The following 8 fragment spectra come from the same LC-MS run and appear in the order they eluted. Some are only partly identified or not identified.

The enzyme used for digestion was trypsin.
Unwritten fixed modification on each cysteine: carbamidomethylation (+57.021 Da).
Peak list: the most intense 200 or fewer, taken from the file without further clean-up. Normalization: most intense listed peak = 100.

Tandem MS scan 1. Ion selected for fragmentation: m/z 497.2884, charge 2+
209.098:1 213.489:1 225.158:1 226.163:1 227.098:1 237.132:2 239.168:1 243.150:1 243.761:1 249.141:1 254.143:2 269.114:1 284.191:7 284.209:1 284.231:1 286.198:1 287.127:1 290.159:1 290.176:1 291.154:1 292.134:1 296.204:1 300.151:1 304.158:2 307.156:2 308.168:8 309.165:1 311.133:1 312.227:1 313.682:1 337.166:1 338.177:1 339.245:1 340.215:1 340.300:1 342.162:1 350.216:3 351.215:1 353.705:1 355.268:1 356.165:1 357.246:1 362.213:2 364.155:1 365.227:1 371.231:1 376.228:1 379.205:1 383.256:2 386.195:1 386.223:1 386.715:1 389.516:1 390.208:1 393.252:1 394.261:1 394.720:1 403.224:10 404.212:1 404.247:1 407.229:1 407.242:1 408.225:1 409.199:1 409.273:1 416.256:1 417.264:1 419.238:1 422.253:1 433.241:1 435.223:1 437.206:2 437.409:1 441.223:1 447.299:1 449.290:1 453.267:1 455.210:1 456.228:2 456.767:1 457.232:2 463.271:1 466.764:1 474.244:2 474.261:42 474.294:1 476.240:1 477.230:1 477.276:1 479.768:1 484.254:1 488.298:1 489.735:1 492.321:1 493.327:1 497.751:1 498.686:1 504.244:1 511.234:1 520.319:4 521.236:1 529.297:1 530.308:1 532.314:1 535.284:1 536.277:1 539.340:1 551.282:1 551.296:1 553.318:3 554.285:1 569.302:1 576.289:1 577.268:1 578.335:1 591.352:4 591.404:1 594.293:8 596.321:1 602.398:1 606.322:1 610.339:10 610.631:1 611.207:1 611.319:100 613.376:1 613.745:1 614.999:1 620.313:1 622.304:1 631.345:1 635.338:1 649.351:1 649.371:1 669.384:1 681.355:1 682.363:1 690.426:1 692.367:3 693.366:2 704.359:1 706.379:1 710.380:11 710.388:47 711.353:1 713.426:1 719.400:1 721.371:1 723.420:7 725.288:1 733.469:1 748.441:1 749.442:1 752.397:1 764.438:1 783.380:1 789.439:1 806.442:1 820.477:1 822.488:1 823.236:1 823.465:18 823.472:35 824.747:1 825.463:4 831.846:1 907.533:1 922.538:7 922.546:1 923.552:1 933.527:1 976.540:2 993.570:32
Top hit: AVLVHAVER
Assignment confidence: 99%
Matched intensity: 67%
Bonds covered: 7 of 8
Fragment annotation: 237.13 [int. VH], 284.19 [b3], 300.15 [int. AVE], 304.16 [y2], 308.17 [int. VHA], 312.23 [int. VLV], 350.22 [int. LVH], 355.27 [a4], 383.26 [b4], 386.20 [y3-NH3], 403.22 [y3], 474.26 [y4], 492.32 [a5], 520.32 [b5], 591.35 [b6], 594.29 [y5-NH3], 611.32 [y5], 690.43 [b7], 710.39 [y6], 806.44 [y7-NH3], 823.47 [y7], 922.54 [y8], 993.57 [p]

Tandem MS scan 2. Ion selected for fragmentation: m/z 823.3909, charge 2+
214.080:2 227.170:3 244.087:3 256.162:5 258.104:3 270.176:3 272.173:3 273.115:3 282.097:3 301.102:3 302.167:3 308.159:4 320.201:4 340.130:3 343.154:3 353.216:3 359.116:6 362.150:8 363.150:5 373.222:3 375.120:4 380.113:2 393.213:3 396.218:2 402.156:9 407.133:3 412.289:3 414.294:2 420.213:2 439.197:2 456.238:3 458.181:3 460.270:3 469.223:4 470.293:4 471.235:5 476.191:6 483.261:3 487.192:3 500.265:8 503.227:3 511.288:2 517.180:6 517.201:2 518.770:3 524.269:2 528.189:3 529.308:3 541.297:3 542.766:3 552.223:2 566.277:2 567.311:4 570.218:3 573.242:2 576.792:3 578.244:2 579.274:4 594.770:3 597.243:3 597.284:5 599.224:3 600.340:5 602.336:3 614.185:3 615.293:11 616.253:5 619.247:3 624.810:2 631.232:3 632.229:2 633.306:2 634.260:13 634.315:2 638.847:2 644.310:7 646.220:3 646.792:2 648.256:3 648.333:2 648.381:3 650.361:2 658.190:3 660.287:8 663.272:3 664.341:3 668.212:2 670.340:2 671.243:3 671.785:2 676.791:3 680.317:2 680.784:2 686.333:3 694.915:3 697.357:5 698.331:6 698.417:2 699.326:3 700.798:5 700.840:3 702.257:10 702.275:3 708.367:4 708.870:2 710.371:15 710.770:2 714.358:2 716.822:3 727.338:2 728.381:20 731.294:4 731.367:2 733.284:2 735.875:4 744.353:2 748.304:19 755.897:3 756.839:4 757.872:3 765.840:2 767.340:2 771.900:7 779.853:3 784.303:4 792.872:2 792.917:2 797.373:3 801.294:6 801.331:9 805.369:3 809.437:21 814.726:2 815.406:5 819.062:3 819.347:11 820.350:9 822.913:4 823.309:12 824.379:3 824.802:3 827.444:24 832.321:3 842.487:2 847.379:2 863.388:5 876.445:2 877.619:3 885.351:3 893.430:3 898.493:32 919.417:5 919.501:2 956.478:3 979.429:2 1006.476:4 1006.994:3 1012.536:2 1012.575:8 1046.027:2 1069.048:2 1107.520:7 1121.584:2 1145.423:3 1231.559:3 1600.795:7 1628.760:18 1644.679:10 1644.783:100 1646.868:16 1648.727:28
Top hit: EKIEDLVANGTNEDV
Assignment confidence: 99%
Matched intensity: 28%
Bonds covered: 8 of 14
Fragment annotation: 273.12 [int. NGT], 353.22 [b3-H2O], 359.12 [int. NED], 362.15 [y3], 402.16 [int. GTNE], 458.18 [y4-H2O], 476.19 [y4], 500.27 [b4], 576.79 [b11-H2O++], 597.28 [b5-H2O], 615.29 [b5], 616.25 [y6-H2O], 634.26 [y6], 698.33 [b13-H2O++], 710.37 [b6-H2O], 728.38 [b6], 731.29 [y7-NH3], 748.30 [y7], 801.33 [y8-H2O], 809.44 [b7-H2O], 819.35 [y8], 820.35 [y8 isotope], 827.44 [b7], 898.49 [b8], 1012.54 [b9]

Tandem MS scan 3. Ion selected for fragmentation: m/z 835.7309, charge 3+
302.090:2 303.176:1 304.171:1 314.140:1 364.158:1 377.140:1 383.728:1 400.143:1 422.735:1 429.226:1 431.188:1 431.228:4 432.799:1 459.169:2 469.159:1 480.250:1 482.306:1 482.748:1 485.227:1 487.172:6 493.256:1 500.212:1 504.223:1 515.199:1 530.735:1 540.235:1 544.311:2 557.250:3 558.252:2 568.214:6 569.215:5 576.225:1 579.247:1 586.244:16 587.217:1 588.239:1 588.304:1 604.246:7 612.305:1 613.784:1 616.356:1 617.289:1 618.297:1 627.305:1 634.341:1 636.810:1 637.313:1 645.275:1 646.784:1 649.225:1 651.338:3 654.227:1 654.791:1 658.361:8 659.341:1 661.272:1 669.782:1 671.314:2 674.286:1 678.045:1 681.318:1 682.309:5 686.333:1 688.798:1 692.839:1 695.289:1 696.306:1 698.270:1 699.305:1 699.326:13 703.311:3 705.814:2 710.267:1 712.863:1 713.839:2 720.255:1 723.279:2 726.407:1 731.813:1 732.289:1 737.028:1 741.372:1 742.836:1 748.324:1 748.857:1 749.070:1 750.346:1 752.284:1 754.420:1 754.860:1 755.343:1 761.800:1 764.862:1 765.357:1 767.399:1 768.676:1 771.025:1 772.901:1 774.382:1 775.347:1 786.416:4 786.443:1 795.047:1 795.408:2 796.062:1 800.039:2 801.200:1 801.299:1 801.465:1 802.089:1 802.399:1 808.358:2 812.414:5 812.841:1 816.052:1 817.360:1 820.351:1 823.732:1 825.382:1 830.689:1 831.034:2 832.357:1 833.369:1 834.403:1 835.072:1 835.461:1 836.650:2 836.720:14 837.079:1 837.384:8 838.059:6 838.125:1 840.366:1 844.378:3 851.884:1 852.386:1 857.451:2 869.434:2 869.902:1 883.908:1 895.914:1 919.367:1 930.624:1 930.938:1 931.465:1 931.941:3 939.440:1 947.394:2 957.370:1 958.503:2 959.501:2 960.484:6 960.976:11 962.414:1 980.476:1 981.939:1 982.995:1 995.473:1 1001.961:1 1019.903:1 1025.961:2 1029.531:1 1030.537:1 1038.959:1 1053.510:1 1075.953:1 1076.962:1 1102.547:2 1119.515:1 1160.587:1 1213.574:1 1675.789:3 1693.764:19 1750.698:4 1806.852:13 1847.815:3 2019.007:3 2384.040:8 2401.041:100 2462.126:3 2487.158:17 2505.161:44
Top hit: DADGQVIIGEVNQDATAQNIQQR and a sodium ion in place of a proton (+21.982 Da), position not fixed by the fragments
Assignment confidence: 90%
Fragment annotation: 302.09 [b3], 303.18 [y2], 429.23 [y7++], 431.23 [y3], 469.16 [b5-H2O], 487.17 [b5], 544.31 [y4], 586.24 [b6], 636.81 [y11++], 637.31 [y11++ isotope], 658.36 [y5], 681.32 [b7-H2O], 682.31 [b7-NH3], 699.33 [b7], 786.42 [y6], 812.41 [b8], 857.45 [y7], 869.43 [b9], 958.50 [y8], 959.50 [y8 isotope], 960.48 [y17++], 1029.53 [y9], 1030.54 [y9 isotope], 1102.55 [y20++], 1119.52 [b11], 1675.79 [y15-H2O], 1693.76 [y15], 1806.85 [y16], 1847.82 [b18], 2019.01 [y18], 2505.16 [p]

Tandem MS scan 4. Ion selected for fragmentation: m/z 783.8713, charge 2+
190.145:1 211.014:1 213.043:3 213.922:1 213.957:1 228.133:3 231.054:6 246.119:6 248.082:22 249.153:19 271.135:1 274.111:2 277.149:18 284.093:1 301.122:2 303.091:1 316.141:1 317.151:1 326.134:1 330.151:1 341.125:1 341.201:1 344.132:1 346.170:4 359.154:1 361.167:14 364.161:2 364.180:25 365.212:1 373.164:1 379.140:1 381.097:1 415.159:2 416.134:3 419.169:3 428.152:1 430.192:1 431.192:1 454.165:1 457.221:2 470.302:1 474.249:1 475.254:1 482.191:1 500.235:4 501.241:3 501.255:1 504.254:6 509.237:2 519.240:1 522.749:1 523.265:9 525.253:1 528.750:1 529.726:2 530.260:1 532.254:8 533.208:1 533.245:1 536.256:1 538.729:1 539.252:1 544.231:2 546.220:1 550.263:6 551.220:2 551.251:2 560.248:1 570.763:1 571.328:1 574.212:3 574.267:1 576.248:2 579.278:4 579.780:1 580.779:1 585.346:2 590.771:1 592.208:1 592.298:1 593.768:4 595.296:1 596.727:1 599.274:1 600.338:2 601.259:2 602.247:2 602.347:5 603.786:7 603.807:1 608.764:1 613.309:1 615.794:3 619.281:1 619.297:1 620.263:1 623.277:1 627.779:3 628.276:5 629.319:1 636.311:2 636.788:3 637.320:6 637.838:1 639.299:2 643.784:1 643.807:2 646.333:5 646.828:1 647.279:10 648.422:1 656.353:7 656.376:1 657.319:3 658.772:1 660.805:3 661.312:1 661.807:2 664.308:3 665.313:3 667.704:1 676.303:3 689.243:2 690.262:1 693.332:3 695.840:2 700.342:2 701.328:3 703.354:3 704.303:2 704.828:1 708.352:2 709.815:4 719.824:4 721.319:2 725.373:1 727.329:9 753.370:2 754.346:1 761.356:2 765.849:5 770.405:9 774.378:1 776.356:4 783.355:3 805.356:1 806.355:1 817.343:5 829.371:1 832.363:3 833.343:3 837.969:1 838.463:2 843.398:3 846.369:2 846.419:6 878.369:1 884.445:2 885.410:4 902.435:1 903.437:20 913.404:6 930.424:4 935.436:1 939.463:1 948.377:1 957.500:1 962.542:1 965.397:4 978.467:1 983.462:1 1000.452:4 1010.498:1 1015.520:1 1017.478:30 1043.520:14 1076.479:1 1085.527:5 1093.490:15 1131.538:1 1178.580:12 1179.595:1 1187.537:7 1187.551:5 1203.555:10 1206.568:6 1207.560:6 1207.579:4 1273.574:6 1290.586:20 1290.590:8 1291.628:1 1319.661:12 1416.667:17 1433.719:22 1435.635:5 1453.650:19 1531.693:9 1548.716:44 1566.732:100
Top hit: LYSWNGEDKLINN[Deamidated]
Assignment confidence: 60%
Next best: LYSWNGEDKLIN[Deamidated]N, 35%
Too few site-determining ions to place the modification firmly.
Fragment annotation (first sequence): 248.08 [y2], 277.15 [b2], 346.17 [b3-H2O], 361.17 [y3], 364.18 [b3], 430.19 [int. GEDK], 457.22 [y4-NH3], 474.25 [y4], 500.24 [y9-H2O++], 509.24 [y9++], 532.25 [b4-H2O], 538.73 [b9-NH3++], 550.26 [b4], 551.22 [int. YSWN], 593.77 [y10-NH3++], 602.35 [y5], 603.79 [b10++], 636.31 [a5], 636.79 [y11-H2O++], 647.28 [b5-NH3], 664.31 [b5], 665.31 [b5 isotope], 693.33 [a6], 700.34 [y6-NH3], 704.30 [b6-NH3], 708.35 [b12-H2O++], 721.32 [b6], 727.33 [y12++], 832.36 [b7-H2O], 833.34 [b7-NH3], 846.42 [y7], 885.41 [y8-H2O], 903.44 [y8], 948.38 [b8-NH3], 965.40 [b8], 1000.45 [y9-NH3], 1017.48 [y9], 1076.48 [b9-NH3], 1093.49 [b9], 1178.58 [a10], 1203.56 [y10], 1206.57 [b10], 1207.58 [b10 isotope], 1273.57 [y11-NH3], 1290.59 [y11], 1319.66 [b11], 1416.67 [b12-NH3], 1433.72 [b12], 1435.64 [y12-H2O], 1453.65 [y12], 1566.73 [p]

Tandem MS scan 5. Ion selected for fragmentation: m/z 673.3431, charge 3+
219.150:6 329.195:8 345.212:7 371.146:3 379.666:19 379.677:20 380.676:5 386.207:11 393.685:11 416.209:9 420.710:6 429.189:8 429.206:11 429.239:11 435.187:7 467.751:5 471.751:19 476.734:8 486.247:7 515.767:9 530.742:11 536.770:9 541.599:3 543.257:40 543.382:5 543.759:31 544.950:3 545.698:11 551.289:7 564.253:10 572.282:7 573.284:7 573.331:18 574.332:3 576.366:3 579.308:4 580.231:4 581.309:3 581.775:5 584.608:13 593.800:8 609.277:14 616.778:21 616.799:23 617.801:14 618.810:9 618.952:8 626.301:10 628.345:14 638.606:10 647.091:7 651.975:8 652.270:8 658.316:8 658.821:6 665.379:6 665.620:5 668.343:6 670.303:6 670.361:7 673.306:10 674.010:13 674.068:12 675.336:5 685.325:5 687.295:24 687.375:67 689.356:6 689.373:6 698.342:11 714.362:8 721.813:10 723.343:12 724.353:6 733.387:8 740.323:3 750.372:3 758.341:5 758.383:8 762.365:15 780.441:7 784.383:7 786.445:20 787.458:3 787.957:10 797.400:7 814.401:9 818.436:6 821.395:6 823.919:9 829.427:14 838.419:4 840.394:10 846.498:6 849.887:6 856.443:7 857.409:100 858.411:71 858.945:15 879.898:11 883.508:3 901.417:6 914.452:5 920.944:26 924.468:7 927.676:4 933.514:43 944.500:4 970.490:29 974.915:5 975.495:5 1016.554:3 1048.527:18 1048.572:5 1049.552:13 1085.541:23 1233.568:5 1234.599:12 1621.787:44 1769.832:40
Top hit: ATEGRQDVIDFVNNIQAK
Assignment confidence: 90%
Matched intensity: 42%
Bonds covered: 8 of 17
Fragment annotation: 379.68 [b7++], 429.21 [b8++], 476.73 [b9-H2O++], 515.77 [y9-H2O++], 543.26 [b10++], 543.76 [b10++ isotope], 573.33 [y5], 574.33 [y5 isotope], 581.31 [y10++], 616.80 [b11++], 626.30 [b6-NH3], 670.36 [y6-NH3], 687.38 [y6], 714.36 [b13-H2O++], 723.34 [b13++], 740.32 [b7-H2O], 758.34 [b7], 786.45 [y7], 840.39 [b8-NH3], 857.41 [b8], 858.41 [b8 isotope], 858.95 [y15++], 914.45 [y16-H2O++], 933.51 [y8], 970.49 [b9], 1048.53 [y9], 1085.54 [b10]

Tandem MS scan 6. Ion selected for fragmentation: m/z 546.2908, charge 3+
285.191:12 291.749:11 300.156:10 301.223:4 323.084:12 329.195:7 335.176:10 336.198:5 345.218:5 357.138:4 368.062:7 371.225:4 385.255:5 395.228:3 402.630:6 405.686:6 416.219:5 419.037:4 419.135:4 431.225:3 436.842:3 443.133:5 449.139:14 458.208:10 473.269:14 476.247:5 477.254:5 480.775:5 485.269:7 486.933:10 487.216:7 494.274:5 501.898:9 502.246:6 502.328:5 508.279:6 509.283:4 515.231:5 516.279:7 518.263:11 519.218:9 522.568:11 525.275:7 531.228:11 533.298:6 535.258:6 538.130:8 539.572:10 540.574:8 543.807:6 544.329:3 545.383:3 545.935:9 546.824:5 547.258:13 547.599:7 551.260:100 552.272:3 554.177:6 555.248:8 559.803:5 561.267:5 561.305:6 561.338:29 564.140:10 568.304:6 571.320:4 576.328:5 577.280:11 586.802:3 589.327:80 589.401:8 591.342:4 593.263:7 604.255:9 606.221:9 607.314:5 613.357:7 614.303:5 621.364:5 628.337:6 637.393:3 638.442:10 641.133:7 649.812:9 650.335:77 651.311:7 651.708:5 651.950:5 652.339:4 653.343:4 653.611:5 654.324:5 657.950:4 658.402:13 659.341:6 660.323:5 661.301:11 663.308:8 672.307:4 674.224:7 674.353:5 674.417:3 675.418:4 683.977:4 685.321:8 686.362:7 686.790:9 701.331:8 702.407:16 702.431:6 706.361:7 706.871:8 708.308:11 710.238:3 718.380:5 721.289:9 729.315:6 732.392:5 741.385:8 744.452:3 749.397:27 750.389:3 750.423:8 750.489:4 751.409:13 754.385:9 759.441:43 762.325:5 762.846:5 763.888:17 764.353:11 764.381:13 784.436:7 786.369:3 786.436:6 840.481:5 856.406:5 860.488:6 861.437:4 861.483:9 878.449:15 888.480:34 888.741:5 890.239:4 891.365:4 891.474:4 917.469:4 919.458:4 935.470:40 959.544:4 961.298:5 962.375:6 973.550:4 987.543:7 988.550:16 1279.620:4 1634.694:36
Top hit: KFAELLGEVVTDSTK
Assignment confidence: 99%
Matched intensity: 35%
Bonds covered: 7 of 14
Fragment annotation: 329.20 [b3-H2O], 476.25 [b4], 485.27 [b9-H2O++], 494.27 [b9++], 543.81 [b10++], 551.26 [y5], 561.34 [a5], 571.32 [b5-H2O], 589.33 [b5], 650.34 [y6], 674.42 [a6], 686.36 [b13-H2O++], 702.41 [b6], 749.40 [y7], 759.44 [b7], 878.45 [y8], 888.48 [b8], 935.47 [y9], 959.54 [a9], 987.54 [b9]

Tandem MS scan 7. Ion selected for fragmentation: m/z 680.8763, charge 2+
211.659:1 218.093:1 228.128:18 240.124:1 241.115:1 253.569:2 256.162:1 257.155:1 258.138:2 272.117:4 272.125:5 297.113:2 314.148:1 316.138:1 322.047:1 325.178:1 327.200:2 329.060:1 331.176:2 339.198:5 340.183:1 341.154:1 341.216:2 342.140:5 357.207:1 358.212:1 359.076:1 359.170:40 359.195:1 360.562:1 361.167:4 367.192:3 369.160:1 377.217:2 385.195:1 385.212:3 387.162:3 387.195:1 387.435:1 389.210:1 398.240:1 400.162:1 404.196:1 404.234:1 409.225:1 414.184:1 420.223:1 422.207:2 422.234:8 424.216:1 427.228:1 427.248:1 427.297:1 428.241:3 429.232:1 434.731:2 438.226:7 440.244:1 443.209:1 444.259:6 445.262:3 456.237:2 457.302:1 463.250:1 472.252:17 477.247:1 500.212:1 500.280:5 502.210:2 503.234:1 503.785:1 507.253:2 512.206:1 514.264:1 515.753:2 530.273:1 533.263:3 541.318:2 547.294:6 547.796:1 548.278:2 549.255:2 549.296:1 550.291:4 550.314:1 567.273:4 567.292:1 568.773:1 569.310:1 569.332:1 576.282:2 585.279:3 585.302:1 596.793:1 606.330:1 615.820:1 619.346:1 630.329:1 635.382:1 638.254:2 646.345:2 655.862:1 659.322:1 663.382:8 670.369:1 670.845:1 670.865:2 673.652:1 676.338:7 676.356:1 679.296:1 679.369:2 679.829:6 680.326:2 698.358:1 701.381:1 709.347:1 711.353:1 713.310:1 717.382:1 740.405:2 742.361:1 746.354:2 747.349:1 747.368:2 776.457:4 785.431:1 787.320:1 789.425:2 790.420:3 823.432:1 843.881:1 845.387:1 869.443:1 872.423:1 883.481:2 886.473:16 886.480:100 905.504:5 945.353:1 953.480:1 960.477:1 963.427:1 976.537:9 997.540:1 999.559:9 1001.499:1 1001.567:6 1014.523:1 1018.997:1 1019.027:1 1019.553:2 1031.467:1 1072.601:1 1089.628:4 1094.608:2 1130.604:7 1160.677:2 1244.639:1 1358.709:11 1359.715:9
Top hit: LNMLPIECIVR with an M+3 precursor
Assignment confidence: 99%
Matched intensity: 47%
Bonds covered: 7 of 10
Fragment annotation: 228.13 [b2], 257.16 [y2-NH3], 331.18 [a3], 340.18 [int. PIE], 342.14 [b3-NH3], 359.17 [b3], 434.73 [y7-H2O++], 444.26 [a4], 445.26 [a4 isotope], 472.25 [b4], 500.21 [int. PIEC], 500.28 [y8++], 530.27 [y4-NH3], 547.29 [y4], 569.31 [b5], 659.32 [y5-NH3], 670.37 [p-H2O++], 670.87 [p-NH3++], 676.34 [y5], 679.37 [p++], 789.43 [y6], 869.44 [y7-NH3], 886.48 [y7], 999.56 [y8], 1130.60 [y9], 1244.64 [y10]

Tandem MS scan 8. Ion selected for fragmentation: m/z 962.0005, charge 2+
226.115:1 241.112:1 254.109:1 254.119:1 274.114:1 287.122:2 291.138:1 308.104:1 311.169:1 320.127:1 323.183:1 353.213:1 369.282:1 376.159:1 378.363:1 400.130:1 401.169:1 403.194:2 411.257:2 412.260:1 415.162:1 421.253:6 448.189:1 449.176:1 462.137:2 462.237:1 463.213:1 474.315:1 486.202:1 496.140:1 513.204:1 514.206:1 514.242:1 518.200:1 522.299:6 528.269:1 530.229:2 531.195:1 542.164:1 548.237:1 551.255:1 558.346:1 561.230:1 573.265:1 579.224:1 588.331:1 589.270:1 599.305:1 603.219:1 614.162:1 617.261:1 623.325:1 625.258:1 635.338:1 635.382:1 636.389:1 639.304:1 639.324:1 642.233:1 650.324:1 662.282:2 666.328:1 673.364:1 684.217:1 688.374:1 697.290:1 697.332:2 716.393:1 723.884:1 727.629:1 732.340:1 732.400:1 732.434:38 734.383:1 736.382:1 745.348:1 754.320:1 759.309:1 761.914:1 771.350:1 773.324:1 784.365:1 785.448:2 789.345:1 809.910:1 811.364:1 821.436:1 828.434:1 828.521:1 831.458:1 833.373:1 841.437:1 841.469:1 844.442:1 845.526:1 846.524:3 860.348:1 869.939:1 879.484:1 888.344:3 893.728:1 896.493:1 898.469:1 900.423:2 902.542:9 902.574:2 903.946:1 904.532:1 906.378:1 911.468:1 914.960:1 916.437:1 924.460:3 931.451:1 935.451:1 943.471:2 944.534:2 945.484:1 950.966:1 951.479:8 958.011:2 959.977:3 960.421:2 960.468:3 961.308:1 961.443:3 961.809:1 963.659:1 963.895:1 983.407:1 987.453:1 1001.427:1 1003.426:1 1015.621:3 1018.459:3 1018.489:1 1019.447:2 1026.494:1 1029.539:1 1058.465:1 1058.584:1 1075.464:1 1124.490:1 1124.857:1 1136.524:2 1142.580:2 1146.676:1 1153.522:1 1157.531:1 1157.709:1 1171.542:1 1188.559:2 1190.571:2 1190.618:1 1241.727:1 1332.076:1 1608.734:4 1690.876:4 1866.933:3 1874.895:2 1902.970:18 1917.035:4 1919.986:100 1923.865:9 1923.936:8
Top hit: TQGNFNNELGLPLTVFR with an M+3 precursor
Assignment confidence: 99%
Matched intensity: 52%
Bonds covered: 11 of 16
Fragment annotation: 376.16 [int. NFN], 401.17 [b4], 411.26 [int. PLTV], 412.26 [int. PLTV isotope], 421.25 [y3], 522.30 [y4], 530.23 [b5-H2O], 548.24 [b5], 635.38 [y5], 636.39 [y5 isotope], 662.28 [b6], 732.43 [y6], 759.31 [b7-NH3], 845.53 [y7], 846.52 [y7 isotope], 888.34 [b8-NH3], 902.54 [y8], 951.48 [p-H2O++], 1001.43 [b9-NH3], 1015.62 [y9], 1018.46 [b9], 1075.46 [b10], 1171.54 [b11-NH3], 1188.56 [b11], 1690.88 [y15], 1919.99 [p]